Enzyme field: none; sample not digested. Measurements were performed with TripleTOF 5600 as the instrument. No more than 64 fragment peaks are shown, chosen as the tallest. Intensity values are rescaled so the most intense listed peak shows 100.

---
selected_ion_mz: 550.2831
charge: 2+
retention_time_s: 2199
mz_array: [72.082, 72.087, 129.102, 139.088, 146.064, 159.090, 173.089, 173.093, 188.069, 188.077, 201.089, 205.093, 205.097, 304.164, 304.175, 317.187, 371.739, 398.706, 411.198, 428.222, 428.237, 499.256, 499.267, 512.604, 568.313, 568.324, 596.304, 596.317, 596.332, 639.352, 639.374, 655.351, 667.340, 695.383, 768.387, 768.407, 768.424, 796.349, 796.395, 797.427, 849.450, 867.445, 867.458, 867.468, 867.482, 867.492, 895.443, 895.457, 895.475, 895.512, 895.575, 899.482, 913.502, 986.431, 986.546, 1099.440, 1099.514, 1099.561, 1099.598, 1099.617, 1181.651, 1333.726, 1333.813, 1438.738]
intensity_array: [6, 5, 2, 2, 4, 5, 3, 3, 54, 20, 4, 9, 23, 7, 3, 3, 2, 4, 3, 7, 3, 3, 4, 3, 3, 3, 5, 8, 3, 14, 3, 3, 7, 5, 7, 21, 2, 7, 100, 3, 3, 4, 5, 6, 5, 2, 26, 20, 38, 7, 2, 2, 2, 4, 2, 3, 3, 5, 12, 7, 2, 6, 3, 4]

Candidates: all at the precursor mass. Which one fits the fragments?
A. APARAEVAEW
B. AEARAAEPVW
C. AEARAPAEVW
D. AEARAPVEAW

C, sequence AEARAPAEVW. Matched b and y fragment ions: 4 for A, 9 for B, 11 for C and 8 for D.

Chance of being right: 99%
Peak assignments: y1 = 205.10, y2 = 304.16, y8 = 899.48, b2 = 201.09, b4 = 428.22, b5 = 499.27, b6 = 596.32, b7 = 667.34, b8 = 796.40, b8²⁺ = 398.71, b9 = 895.46, b4-NH3 = 411.20, a2 = 173.09, a6 = 568.32, a9 = 867.47, imm(V) = 72.08, imm(W) = 159.09